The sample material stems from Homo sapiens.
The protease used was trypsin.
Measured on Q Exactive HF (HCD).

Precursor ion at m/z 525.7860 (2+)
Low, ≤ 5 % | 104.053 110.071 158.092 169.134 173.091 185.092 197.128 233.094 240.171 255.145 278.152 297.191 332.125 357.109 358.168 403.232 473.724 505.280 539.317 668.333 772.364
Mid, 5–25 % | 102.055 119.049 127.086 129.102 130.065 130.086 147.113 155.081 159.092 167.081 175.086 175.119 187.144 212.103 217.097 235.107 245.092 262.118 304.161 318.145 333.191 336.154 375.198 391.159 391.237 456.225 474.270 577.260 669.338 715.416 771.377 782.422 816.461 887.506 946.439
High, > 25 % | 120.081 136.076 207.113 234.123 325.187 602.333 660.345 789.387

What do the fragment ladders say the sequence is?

Neutral precursor mass: 1049.557 Da, from m/z 525.7860 at charge 2+.

Series: y; read from: C-terminus; start: water plus a proton (19.018):
y1 147.113: +128.095 = K
y2 278.152: +131.039 = M
y3 391.237: +113.085 = L/I
y4 505.280: +114.043 = N
y5 602.333: +97.053 = P
y6 715.416: +113.083 = L/I
y7 816.461: +101.045 = T
y8 887.506: +71.045 = A
Subtract the last y ion from the whole peptide (MH+): 163.06 = Y

The b ladder begins at 1.007 (a proton) and is read from the N-terminus:
b2 235.107: +234.100 = a gap (could be A + Y, or F + S, or H + P, in either order)
b3 336.154: +101.047 = T

Spectrum assigned to YATLPNIMK (calc. 1049.558 Da). Caveat: nothing in these steps tells L from I.

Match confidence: high, 99%
Peak identities:
imm M	104.053
y1-H2O	129.102
y1-NH3	130.086
imm Y	136.076
y1	147.113
internal AT-H2O	155.081
internal AT	173.091
a2	207.113
internal PN	212.103
b2-H2O	217.097
b2	235.107
y2	278.152
b3-H2O	318.145
internal LPN	325.187
b3	336.154
y3	391.237
internal PNIM	456.225
y4	505.280
y5	602.333
y6	715.416
y7	816.461
y8	887.506
Probably mixed in: NFEWVAER, 2+, precursor 525.75. Ions: y1 175.119, b2 262.118, y2 304.161, y3 375.198, b3 391.159, y4 474.270, y5 660.345, y6 789.387